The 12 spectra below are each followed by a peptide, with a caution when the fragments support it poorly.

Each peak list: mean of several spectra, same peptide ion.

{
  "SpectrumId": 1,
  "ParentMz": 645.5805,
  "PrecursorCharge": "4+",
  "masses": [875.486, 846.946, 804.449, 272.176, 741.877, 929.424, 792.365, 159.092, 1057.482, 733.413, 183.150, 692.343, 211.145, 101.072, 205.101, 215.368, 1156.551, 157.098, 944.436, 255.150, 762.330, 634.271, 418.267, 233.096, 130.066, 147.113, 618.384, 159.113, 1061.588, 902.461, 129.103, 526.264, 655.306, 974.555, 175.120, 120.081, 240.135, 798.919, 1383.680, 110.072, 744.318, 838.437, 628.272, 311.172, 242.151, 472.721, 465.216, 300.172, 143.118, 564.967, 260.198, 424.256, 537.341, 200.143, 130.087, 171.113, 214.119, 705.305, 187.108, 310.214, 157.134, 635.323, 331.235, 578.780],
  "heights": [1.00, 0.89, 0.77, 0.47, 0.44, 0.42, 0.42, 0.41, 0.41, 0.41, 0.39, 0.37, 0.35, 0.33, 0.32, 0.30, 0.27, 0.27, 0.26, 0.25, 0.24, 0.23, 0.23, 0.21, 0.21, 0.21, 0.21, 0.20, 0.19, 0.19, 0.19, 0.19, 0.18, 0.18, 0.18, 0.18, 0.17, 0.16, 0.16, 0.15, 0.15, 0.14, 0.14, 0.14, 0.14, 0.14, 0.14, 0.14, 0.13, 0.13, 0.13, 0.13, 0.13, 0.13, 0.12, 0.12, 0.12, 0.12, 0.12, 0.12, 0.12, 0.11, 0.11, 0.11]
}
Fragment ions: y1 +R (175.120); y4 +TSY (526.264); y5 +E (655.306); y6 +H (792.365); y7 +H (929.424); y7++ (465.216); y8 +Q (1057.482); y9 +V (1156.551); y9++ (578.780); y10++ +L (635.323); y11 +N (1383.680); y11++ (692.343); y12++ +V (741.877); y14++ +PL (846.946); y14+++ (564.967); b2 +WL (300.172); y14-NH3++ (838.437); y15-NH3++ (902.461); b6-H2O (628.272); a2 (272.176); PLV internal (310.214); PLVN internal (424.256); PLVNL internal (537.341); imm Q (101.072); imm H (110.072); imm W (159.092)
Hits:
1) WLGDSSLQPLVNLVQHHETSYR (99%)

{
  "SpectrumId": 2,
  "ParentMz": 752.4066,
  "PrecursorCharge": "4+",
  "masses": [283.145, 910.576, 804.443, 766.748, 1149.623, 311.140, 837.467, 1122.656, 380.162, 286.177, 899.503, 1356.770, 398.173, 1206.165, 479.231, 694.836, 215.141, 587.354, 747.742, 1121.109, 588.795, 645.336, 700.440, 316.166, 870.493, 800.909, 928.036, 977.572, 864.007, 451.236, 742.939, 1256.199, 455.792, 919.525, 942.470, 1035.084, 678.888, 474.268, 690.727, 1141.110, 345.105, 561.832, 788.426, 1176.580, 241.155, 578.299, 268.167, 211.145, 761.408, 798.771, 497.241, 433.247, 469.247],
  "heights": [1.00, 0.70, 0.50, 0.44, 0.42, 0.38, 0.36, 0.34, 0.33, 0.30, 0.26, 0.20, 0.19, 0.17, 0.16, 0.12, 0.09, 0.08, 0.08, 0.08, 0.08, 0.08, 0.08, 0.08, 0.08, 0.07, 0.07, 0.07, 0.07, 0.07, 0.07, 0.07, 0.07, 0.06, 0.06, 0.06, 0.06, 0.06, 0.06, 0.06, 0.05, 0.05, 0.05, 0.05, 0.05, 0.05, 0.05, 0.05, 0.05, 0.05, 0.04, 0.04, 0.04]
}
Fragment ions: y4 (474.268); y5 +L (587.354); y6 +L (700.440); y8 +PL (910.576); y8++ (455.792); y10 +PD (1122.656); y10++ (561.832); y12 +PH (1356.770); y12++ (678.888); y13++ +K (742.939); y15++ +NK (864.007); y16++ +Q (928.036); y17++ +V (977.572); y18++ +D (1035.084); y20++ +GD (1121.109); y20+++ (747.742); y21++ +G (1149.623); y21+++ (766.748); y22++ +I (1206.165); y22+++ (804.443); y23+++ +V (837.467); y24+++ +V (870.493); y25+++ +S (899.503); b2 +YF (311.140); b3 +S (398.173); b4 +V (497.241); y16-NH3++ (919.525); y21-NH3++ (1141.110); b3-H2O (380.162); b4-H2O (479.231); b5-H2O (578.299); a2 (283.145); a4 (469.247); PL internal (211.145); SVV-H2O internal (268.167); SVV internal (286.177); GGDD internal (345.105); FSVV internal (433.247)
Hits:
1) YFSVVIGGDDVQNKKPHPDPLLLVAER (99%)

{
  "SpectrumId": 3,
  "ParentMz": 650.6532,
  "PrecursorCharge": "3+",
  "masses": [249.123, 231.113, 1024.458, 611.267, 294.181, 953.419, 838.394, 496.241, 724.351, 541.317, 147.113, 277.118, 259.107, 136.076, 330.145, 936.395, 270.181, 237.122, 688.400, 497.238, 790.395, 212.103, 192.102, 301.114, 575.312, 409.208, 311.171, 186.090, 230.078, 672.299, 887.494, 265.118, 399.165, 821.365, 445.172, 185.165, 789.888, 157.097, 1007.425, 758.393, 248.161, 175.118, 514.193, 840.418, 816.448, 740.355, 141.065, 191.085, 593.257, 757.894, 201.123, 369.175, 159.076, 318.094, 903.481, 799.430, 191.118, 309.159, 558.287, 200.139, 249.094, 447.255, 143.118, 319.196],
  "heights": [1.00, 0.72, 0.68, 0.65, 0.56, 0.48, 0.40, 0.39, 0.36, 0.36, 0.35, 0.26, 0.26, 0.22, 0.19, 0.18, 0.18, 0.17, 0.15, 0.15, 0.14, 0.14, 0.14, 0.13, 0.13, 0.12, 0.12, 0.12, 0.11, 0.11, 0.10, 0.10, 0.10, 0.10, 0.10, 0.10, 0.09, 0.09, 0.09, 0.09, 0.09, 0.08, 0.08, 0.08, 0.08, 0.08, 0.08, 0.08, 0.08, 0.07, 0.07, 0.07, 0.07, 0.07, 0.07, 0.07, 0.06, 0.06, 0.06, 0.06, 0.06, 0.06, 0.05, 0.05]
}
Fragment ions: y1 +K (147.113); y2 +T (248.161); y3 +A (319.196); y4 +Q (447.255); y5 +Q (575.312); y6 +I (688.400); y7 +Q (816.448); y8 +A (887.494); b2 +YT (265.118); y5-NH3 (558.287); y7-NH3 (799.430); a2 (237.122); imm Y (136.076)
Hits:
1) YTPN(deam)VADATEAQIQQATK (90%)

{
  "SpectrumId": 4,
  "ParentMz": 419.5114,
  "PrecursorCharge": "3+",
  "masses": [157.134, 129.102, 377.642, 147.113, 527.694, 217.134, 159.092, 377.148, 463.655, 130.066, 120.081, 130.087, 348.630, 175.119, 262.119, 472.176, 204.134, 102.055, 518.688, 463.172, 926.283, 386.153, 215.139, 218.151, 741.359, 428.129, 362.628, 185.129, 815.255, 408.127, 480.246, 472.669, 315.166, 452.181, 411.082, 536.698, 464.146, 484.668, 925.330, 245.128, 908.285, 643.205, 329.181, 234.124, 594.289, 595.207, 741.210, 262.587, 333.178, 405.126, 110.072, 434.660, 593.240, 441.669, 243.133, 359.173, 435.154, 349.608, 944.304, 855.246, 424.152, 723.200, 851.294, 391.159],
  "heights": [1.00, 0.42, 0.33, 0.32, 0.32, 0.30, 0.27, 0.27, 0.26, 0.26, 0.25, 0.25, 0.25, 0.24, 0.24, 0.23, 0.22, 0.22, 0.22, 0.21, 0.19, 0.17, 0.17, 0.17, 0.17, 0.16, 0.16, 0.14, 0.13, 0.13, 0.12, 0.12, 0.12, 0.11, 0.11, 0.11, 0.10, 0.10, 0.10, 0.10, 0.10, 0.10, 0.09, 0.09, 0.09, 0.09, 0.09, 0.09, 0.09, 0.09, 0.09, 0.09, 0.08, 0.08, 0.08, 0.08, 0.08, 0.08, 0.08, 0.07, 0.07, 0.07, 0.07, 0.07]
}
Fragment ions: y1 +K (147.113); y2 +A (218.151); y6++ (386.153); y8++ +GD (472.176); y9++ +E (536.698); y10++ +L (593.240); b2 +AL (185.129); y1-H2O (129.102); y1-NH3 (130.087); y3-H2O (329.181); y6-H2O++ (377.148); y6-NH3++ (377.642); y7-H2O++ (434.660); y7-NH3++ (435.154); y8-H2O (925.330); y8-H2O++ (463.172); y8-NH3++ (463.655); y9-H2O++ (527.694); a2 (157.134); LE-CO internal (215.139); LE internal (243.133); GDAE(k) internal (411.082); imm E (102.055); imm W (159.092)
Hits:
1) ALEGDAEWEAK + a potassium ion in place of a proton (+37.956 Da) (site open) (99%)

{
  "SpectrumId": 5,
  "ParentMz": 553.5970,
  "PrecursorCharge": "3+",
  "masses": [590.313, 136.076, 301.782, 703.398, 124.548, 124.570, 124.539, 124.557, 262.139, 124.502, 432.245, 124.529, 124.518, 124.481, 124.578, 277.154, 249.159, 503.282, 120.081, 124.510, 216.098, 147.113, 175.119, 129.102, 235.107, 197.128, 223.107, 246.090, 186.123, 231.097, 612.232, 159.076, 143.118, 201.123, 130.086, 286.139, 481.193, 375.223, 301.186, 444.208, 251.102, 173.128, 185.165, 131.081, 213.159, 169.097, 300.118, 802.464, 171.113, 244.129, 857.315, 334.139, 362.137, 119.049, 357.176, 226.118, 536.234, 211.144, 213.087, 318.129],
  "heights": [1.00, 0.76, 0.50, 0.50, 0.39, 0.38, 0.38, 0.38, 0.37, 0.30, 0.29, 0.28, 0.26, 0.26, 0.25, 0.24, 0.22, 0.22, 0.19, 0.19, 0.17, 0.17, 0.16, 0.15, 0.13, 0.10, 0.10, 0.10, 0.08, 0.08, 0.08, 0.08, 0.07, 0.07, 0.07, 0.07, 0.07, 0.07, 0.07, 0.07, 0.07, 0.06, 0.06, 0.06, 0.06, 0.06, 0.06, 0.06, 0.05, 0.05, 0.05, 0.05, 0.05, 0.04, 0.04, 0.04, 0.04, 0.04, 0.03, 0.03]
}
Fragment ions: y1 +K (147.113); y2 +D (262.139); y3 +L (375.223); y4 +G (432.245); y5 +A (503.282); y6 +S (590.313); y7 +I (703.398); y8 +V (802.464); b2 +YS (251.102); b4 +TE (481.193); b5 +M (612.232); b7 +MN (857.315); y1-H2O (129.102); y1-NH3 (130.086); y2-H2O (244.129); b3-H2O (334.139); a2 (223.107); SAG internal (216.098); GLD internal (286.139); STE-H2O internal (300.118); STE internal (318.129); AGLD internal (357.176); TEM internal (362.137); imm Y (136.076)
Hits:
1) YSTEMMNVISAGLDK (99%)

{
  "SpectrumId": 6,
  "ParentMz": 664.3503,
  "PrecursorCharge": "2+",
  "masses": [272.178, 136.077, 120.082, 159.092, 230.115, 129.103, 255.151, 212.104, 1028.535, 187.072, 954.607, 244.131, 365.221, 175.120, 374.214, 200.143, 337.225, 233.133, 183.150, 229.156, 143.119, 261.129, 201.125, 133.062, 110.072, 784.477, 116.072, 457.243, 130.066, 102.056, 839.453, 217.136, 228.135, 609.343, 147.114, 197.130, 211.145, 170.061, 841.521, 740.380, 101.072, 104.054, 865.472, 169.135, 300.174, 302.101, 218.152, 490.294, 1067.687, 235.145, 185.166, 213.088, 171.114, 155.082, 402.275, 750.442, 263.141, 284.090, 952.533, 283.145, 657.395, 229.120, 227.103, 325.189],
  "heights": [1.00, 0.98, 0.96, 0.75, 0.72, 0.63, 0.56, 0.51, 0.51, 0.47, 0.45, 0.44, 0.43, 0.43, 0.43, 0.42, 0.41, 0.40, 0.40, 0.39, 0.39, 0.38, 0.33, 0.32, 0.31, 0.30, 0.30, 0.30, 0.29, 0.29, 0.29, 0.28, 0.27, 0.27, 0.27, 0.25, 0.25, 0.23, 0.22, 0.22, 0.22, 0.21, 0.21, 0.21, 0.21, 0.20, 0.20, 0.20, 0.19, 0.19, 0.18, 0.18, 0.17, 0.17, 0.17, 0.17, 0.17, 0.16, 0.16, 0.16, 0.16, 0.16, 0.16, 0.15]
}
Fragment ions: y1 +K (147.114); y4 +TLE (490.294); y6 +FL (750.442); y7 +D (865.472); y8 +Y (1028.535); b2 +WL (300.174); y1-H2O (129.103); a2 (272.178); imm E (102.056); imm F (120.082); imm Y (136.077); imm W (159.092)
Hits:
1) WLYDFLTLEK (99%)

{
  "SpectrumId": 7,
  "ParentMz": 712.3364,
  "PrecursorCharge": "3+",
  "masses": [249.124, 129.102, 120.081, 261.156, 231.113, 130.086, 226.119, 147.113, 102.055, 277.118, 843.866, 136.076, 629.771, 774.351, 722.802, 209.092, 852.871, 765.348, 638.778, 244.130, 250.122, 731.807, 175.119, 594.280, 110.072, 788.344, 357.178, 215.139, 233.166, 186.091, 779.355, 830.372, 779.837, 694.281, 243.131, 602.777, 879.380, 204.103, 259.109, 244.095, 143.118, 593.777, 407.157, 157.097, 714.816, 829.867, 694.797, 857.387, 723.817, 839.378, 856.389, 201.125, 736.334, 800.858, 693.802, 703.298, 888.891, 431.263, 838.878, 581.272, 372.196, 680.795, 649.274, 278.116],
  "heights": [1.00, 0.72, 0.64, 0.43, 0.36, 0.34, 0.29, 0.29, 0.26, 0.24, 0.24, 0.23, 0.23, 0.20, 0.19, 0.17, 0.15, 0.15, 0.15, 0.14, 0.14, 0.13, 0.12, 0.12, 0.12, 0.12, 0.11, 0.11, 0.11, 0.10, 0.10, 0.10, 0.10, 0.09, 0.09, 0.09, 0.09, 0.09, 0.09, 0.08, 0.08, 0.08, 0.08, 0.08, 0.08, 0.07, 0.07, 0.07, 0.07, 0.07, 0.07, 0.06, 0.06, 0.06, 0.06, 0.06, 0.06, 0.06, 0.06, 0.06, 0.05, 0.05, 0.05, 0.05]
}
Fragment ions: y1 +K (147.113); y2 +N (261.156); y4 +AV (431.263); b2 +EF (277.118); y1-H2O (129.102); y1-NH3 (130.086); y2-NH3 (244.130); b2-H2O (259.109); b3-H2O (372.196); a1 (102.055); a2 (249.124); imm F (120.081); imm Y (136.076); b2 iso1 (278.116)
Hits:
1) EFLENYLLTDEGLEAVNK + a potassium ion in place of a proton (+37.956 Da) (site open) (60%)

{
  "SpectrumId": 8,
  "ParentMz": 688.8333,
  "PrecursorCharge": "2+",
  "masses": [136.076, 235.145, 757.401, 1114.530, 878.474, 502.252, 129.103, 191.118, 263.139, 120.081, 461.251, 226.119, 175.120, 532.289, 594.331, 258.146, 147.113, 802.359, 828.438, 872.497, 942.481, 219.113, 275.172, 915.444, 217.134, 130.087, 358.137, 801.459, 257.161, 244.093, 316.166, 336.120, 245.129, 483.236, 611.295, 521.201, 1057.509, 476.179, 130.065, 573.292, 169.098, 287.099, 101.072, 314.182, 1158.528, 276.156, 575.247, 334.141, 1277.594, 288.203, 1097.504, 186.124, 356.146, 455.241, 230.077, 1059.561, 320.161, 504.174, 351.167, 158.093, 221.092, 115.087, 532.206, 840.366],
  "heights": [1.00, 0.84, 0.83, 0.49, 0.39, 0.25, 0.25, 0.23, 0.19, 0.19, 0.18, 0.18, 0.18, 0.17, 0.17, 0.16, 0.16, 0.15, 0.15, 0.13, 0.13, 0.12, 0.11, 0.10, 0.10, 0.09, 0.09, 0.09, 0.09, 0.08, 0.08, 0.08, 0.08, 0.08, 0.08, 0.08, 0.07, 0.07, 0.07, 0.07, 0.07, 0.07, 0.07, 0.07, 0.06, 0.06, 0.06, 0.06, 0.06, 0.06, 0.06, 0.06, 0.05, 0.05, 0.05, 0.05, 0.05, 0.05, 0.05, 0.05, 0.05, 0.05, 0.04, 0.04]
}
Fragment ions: y1 +K (147.113); y2 +Q (275.172); y3 +W (461.251); y4 +A (532.289); y6 +PQ (757.401); y7 +A (828.438); y8 +N (942.481); y9 +D (1057.509); y10 +G (1114.530); y11 +Y (1277.594); b2 +VY (263.139); b3 +G (320.161); y1-H2O (129.103); y1-NH3 (130.087); y2-H2O (257.161); y2-NH3 (258.146); y10-NH3 (1097.504); b2-H2O (245.129); b5-NH3 (532.206); a2 (235.145); AP internal (169.098); YG internal (221.092); PQ internal (226.119); DN internal (230.077); GDN internal (287.099); YGD internal (336.120); GDNA internal (358.137); PQAW internal (483.236); PQAWQ internal (611.295); imm Q (101.072); imm Y (136.076)
Hits:
1) VYGDNAPQAWQK (99%)

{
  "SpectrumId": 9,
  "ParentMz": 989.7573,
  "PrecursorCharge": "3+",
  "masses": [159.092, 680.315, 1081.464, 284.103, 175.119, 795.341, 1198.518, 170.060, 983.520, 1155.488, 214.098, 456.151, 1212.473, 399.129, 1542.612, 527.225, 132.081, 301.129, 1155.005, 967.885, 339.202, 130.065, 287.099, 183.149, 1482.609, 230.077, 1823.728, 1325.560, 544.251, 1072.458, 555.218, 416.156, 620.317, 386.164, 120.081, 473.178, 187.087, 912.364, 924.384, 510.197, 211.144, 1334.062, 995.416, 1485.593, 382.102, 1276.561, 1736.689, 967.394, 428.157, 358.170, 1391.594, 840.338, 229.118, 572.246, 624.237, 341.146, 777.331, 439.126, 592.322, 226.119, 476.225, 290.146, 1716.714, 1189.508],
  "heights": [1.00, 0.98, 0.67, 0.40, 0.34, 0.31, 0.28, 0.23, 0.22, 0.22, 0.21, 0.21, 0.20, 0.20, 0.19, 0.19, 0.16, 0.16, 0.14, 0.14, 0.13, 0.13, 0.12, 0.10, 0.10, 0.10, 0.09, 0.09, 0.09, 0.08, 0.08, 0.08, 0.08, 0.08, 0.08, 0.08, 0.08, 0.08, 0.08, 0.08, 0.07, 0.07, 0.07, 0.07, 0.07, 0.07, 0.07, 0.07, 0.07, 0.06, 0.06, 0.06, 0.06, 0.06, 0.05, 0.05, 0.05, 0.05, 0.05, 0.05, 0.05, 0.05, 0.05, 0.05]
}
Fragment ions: y1 +R (175.119); y2 +D (290.146); y3 +W (476.225); y5 +GF (680.315); y6 +N(deam) (795.341); y7 +E (924.384); y8 +A (995.416); y10 +GC(cam) (1212.473); y11 +L (1325.560); y12 +C(cam) (1485.593); y13 +G (1542.612); y14++ +H (840.338); y15 +G (1736.689); y16 +S (1823.728); y16++ (912.364); y19++ +PIQ (1081.464); y20++ +F (1155.005); y21++ +S (1198.518); y23++ +GV (1276.561); y24++ +D (1334.062); b2 +WN (301.129); b3 +D (416.156); b4 +G (473.178); b5 +V (572.246); y6-H2O (777.331); y17-H2O++ (967.394); y17-NH3++ (967.885); y19-H2O++ (1072.458); y21-H2O++ (1189.508); b2-NH3 (284.103); b3-NH3 (399.129); b4-NH3 (456.151); b5-NH3 (555.218); a5 (544.251); PI-CO internal (183.149); PI internal (211.144); ND internal (230.077); NDG internal (287.099); PIQ internal (339.202); NDGV internal (386.164); PIQSGH internal (620.317); imm F (120.081); imm W (159.092); y20++ iso1 (1155.488)
Hits:
1) WNDGVSFPIQSGHGC(cam)LGC(cam)AEN(deam)GFWDR (99%)

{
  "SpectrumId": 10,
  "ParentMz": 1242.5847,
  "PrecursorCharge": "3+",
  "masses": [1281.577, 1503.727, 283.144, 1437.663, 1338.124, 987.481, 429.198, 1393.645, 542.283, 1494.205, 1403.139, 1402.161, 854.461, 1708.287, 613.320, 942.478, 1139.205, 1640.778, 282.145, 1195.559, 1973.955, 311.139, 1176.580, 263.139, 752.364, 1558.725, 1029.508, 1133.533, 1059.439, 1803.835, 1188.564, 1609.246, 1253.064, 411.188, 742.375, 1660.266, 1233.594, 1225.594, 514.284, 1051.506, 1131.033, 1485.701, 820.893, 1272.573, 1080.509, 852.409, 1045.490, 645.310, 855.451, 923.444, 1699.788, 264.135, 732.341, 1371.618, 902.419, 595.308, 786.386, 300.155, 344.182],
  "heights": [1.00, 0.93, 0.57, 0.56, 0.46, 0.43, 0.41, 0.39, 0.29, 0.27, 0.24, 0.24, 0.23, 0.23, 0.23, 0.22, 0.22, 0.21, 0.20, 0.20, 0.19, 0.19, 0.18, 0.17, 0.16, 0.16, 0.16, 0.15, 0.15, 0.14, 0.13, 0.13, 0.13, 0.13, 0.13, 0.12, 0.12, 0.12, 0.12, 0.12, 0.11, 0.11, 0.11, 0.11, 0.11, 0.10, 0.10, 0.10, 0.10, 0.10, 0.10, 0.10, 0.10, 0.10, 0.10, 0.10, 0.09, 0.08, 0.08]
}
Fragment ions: y5 (645.310); y6 +S (732.341); y8 +PL (942.478); y9 +S (1029.508); y10 +F (1176.580); y13 +PTE (1503.727); y13++ (752.364); y14 +H (1640.778); y14++ (820.893); y15 +Y (1803.835); y15++ (902.419); y17 +GI (1973.955); y17++ (987.481); y19++ +AD (1080.509); y20++ +T (1131.033); y21++ +E (1195.559); y22++ +D (1253.064); y23++ +G (1281.577); y24++ +I (1338.124); y25++ +Q (1402.161); y26++ +A (1437.663); y27++ +L (1494.205); y28++ +E (1558.725); y29++ +T (1609.246); y31++ +PT (1708.287); y31+++ (1139.205); b2 +YF (311.139); b7 (852.409); b8 +A (923.444); b9 +Q (1051.506); y13-H2O (1485.701); y23-H2O++ (1272.573); y25-NH3++ (1393.645); y31-NH3++ (1699.788); a2 (283.144); PTT-H2O internal (282.145); PTT internal (300.155); TEL internal (344.182); PTTE internal (429.198); PTTEL internal (542.283); PTTELA internal (613.320)
Hits:
1) YFPTTELAQIGDETADGIYHPTEFSPLSHFDAR (99%)

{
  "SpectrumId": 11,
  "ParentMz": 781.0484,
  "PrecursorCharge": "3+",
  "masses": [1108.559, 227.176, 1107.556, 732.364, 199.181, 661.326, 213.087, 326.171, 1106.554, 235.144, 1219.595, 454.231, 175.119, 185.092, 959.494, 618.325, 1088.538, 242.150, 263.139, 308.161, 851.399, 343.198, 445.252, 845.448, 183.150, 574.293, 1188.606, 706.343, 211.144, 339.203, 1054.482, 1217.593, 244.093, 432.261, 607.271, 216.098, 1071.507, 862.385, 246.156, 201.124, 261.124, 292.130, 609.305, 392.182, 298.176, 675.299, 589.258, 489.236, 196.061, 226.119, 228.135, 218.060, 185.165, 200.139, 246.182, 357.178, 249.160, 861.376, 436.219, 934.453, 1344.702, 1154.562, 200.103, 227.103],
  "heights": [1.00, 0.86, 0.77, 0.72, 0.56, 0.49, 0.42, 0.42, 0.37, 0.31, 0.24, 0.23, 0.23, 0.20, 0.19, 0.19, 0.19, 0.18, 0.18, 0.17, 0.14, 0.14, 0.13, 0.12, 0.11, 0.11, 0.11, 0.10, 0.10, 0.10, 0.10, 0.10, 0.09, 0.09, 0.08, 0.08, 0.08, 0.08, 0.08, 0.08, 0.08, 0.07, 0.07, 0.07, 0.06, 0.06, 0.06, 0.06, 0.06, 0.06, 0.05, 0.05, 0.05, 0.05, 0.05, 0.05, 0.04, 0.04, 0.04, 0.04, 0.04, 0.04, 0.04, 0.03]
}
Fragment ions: y1 +R (175.119); y2 +A (246.156); y4 +QA (445.252); y5 +E (574.293); y6 +S (661.326); y7 +A (732.364); y8 +L (845.448); y9 +N (959.494); y10 +E (1088.538); b2 +YV (263.139); b3 +E (392.182); b5 +SQ (607.271); b6 +V (706.343); y10-NH3 (1071.507); b5-H2O (589.258); b7-H2O (851.399); a2 (235.144); ENL internal (357.178)
Hits:
1) YVESQVYQ(deam)GVVENLASEQAAR (90%)
2) YVESQVYQGVVEN(deam)LASEQAAR (10%)
The fragments leave the site open.

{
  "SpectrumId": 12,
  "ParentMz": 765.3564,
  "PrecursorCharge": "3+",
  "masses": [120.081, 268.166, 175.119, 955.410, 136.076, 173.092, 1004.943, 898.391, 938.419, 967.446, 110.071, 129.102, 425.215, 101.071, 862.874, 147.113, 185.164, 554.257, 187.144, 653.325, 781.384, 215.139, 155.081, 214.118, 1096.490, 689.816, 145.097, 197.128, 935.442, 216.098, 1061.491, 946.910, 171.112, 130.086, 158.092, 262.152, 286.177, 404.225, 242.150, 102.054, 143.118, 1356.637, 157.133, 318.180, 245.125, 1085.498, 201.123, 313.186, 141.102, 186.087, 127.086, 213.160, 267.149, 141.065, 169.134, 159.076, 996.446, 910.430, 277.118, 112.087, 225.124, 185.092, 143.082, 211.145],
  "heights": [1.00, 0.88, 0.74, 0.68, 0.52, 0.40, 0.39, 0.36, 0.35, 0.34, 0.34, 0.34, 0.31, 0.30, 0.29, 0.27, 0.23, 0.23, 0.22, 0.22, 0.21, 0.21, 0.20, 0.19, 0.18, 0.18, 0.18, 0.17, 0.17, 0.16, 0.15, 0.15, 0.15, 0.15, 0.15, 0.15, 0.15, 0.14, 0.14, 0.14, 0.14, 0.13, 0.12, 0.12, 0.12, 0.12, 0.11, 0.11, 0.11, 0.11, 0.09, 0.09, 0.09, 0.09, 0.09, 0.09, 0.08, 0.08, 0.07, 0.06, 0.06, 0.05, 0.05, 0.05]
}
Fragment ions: y1 +R (175.119); y2 +S (262.152); y3 +Y (425.215); y4 +E (554.257); y5 +V (653.325); y6 +Q (781.384); y7 +E (910.430); y8 +G (967.446); y9 +E (1096.490); y11 +FL (1356.637); y15++ (862.874); y16++ +A (898.391); y17++ +N (955.410); y18++ +V (1004.943); y19++ +I (1061.491); b2 +AT (173.092); b3 +I (286.177); b10 (938.419); y1-NH3 (158.092); y2-NH3 (245.125); b2-H2O (155.081); b3-H2O (268.166); a2 (145.097); IV-CO internal (185.164); NA internal (186.087); TI-CO internal (187.144); TI-H2O internal (197.128); IV internal (213.160); VN internal (214.118); TI internal (215.139); AGS internal (216.098); imm Q (101.071); imm E (102.054); imm R-NH3 (112.087); imm F (120.081); imm Y (136.076)
Hits:
1) ATIVNAGSSDFLEGEQVEYSR with a sodium ion in place of a proton (+21.982 Da); the site is not settled (99%)

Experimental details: The sample was taken from Escherichia coli. Precursor fragmentation: HCD.